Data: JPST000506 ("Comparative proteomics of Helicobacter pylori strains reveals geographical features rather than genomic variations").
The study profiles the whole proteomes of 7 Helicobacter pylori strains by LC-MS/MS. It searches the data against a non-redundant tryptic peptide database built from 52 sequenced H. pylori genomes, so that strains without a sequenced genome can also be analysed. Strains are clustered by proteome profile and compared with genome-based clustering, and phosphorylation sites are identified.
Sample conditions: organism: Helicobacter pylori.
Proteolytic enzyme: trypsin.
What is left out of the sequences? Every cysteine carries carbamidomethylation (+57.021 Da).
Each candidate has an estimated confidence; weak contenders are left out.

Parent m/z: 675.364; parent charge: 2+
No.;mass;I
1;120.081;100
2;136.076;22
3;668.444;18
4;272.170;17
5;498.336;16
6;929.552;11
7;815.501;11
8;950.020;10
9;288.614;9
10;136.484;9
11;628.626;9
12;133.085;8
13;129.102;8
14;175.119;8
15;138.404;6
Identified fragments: 175.119 is y1 +R, 272.170 is y2 +P, 498.336 is y4 +LL, 668.444 is y6 +GI, 815.501 is y7 +F, 929.552 is y8 +N, 120.081 is F immonium
Call: DSFANFGILLPR 99%
Calculated monoisotopic mass: 1348.7139 Da | Backbone bonds with an ion: 6 of 11 | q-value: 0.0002 | Neutral mass: 1348.713 Da | Stretches of unproven order: D1-A4, G7-I8